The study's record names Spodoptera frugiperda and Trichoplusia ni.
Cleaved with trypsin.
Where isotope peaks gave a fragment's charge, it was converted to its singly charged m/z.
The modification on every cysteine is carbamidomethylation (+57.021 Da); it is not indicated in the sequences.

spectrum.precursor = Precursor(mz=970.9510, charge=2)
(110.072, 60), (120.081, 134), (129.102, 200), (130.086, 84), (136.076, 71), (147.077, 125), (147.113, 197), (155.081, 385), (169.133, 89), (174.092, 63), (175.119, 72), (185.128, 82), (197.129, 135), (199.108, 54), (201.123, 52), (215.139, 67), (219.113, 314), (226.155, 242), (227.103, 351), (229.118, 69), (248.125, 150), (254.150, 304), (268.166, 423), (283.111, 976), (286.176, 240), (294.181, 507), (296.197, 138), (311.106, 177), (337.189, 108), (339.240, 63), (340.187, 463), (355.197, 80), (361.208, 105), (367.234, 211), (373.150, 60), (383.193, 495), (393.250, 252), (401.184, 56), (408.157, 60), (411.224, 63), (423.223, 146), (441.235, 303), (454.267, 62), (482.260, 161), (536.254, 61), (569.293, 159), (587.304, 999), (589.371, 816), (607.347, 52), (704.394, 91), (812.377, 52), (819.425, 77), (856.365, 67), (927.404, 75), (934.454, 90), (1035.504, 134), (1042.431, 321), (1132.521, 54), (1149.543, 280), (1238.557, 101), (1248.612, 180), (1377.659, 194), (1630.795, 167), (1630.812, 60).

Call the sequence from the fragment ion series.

The 2+ precursor at m/z 970.9510 corresponds to a neutral mass of 1939.887 Da.

y ladder (C-terminus first), start = water + proton (19.018):
y1 147.113: +128.095 = K
y2 294.181: +147.068 = F
y3 393.250: +99.069 = V
y5 589.371: +196.121 = tentatively P + V, order unknown
y6 704.394: +115.023 = D
y7 819.425: +115.031 = D
y8 934.454: +115.029 = D
y9 1035.504: +101.050 = T
y10 1149.543: +114.039 = N
y11 1248.612: +99.069 = V
y12 1377.659: +129.047 = E
y? 1630.795: +253.136 = tentatively P + R, order unknown
Gap from the last y ion to MH+: 310.10 = tentatively M(+15.99) + Y, order unknown

The b ladder begins at 1.007 (a proton) and is read from the N-terminus:
b2 311.106: +310.099 = tentatively M(+15.99) + Y, order unknown
b3 408.157: +97.051 = P

From b 408.157, y 1377.659 and the neutral mass: 156.09 = tentatively R, or G + V, order unknown

These singly charged ions give only part of the sequence: <310.099>P<156.09>EVNTDDD<196.121>VFK.

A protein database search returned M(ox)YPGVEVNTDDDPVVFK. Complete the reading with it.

310.099: M(ox)Y, 310.099 by calculation
156.09: GV, 156.090 by calculation
196.121: PV, 196.121 by calculation
The whole peptide comes to 1939.887 Da, against 1939.887 measured.

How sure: 0.99
Interpreted peaks: a2 = 283.111 | y5 = 589.371 | y2 = 294.181 | internal PGVE = 383.193 | internal PGV = 254.150 | y10 = 1149.543 | y3 = 393.250 | y1-H2O = 129.102 | y1 = 147.113 | y12 = 1377.659 | y11 = 1248.612 | b2 = 311.106 | y15 = 1630.795 | internal PGVEV = 482.260 | internal PVV = 296.197 | Imm-F = 120.081 | y9 = 1035.504 | y6 = 704.394 | y8 = 934.454 | y1-NH3 = 130.086 | y7 = 819.425 | Imm-Y = 136.076 | internal DPVV = 411.224 | b3 = 408.157 | b4-CH4SO = 401.184 | y10-NH3 = 1132.521